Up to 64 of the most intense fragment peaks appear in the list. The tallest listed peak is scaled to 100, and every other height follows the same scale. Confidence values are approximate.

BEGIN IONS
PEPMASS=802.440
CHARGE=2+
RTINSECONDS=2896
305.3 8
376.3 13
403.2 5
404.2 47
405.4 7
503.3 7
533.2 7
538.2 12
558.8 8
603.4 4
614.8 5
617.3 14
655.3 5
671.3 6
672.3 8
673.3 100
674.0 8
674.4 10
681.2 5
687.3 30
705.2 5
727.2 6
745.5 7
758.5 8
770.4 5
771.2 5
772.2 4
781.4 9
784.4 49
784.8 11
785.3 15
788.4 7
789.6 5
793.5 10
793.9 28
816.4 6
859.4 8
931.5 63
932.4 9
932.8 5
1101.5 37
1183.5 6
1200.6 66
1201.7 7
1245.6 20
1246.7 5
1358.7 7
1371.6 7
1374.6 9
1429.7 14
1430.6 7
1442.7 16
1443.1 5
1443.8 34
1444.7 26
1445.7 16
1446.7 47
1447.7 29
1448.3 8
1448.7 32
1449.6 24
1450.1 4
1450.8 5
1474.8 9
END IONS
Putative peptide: (tmtpro)-VVNQADNAEIAR
Estimated probability: 50%
Other possibilities: (tmtpro)-VVNQADGQELAR [50%]
More than one sequence is compatible with the scan.
Measured neutral mass: 1602.865 Da
Labelled peaks, taking the likeliest candidate: 376.3 [a1+]; 404.2 [b1+]; 503.3 [b2+]; 617.3 [b3+]; 655.3 [y6-H2O+]; 673.3 [y6+]; 727.2 [b4-H2O+]; 745.5 [b4+]; 770.4 [y7-H2O+]; 793.5 [precursor-H2O++]; 816.4 [b5+]; 859.4 [y8+]; 931.5 [b6+]; 932.4 [b6+ M+1]; 1101.5 [y10+]; 1183.5 [y11-NH3+]; 1200.6 [y11+]; 1201.7 [y11+ M+1]; 1245.6 [b9+]; 1246.7 [b9+ M+1]; 1358.7 [b10+]; 1429.7 [b11+]; 1430.6 [b11+ M+1]

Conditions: Species of origin: Streptomyces formicae. Recorded for this sample: material: whole-cell biomass; medium: SFM agar; time: 5 days growth. The proteins had been digested by trypsin. Spectra from Orbitrap Eclipse, fragmentation method CID. The fragment scans are low resolution (about ±0.5 m/z).